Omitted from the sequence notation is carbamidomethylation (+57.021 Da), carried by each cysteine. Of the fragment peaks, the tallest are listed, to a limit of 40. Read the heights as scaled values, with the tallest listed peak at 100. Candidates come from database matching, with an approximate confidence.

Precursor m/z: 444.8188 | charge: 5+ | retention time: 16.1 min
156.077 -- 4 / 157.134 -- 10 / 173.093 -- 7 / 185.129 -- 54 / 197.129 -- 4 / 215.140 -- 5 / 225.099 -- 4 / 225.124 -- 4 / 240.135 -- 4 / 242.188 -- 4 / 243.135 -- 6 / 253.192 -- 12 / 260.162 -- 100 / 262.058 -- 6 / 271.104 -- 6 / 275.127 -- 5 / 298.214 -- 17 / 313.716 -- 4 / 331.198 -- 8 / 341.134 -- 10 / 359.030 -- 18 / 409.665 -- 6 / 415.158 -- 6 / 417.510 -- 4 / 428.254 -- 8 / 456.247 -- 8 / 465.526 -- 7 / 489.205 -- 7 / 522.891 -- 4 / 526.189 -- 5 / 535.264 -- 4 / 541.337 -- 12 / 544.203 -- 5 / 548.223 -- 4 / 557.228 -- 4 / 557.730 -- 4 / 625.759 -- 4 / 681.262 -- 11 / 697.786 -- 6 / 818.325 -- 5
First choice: LKELGITAGSHSAHHHESGHD
Conf.: 99%
Mods: none | Chemical formula: C93H142N32O32 | Mass error: +4.9 ppm | Share of listed intensity explained: 30% | Cleavages seen: 12 of 20 | Cleavage: one end was not made by the enzyme | Order not fixed by the main ion series: L1-K2, E3-G5, G9-S10, S12-H14, S18-G19, H20-D21
Fragment matches:
m/z 242.188: b2
m/z 271.104: y2
m/z 341.134: y6^2+
m/z 409.665: y7^2+
m/z 415.158: y4
m/z 417.510: y11^3+
m/z 428.254: int(KELG)
m/z 465.526: y13^3+
m/z 489.205: y14^3+
m/z 522.891: y15^3+
m/z 526.189: y5-H2O
m/z 541.337: b5
m/z 544.203: y5
m/z 548.223: y10-H2O^2+
m/z 557.228: y10^2+
m/z 557.730: y10^2+ isotope
m/z 625.759: y11^2+
m/z 681.262: y6
m/z 697.786: y13^2+
m/z 818.325: y7

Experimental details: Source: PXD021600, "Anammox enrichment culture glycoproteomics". The study covers Candidatus Kuenenia stuttgartensis and Candidatus Brocadia sapporoensis. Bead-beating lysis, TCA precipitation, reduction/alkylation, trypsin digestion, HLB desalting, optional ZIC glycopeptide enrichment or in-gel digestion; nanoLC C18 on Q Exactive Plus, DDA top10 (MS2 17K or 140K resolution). Experimental condition: material: enrichment culture biomass. The protein sample was treated with trypsin for digestion. Fragmentation | HCD.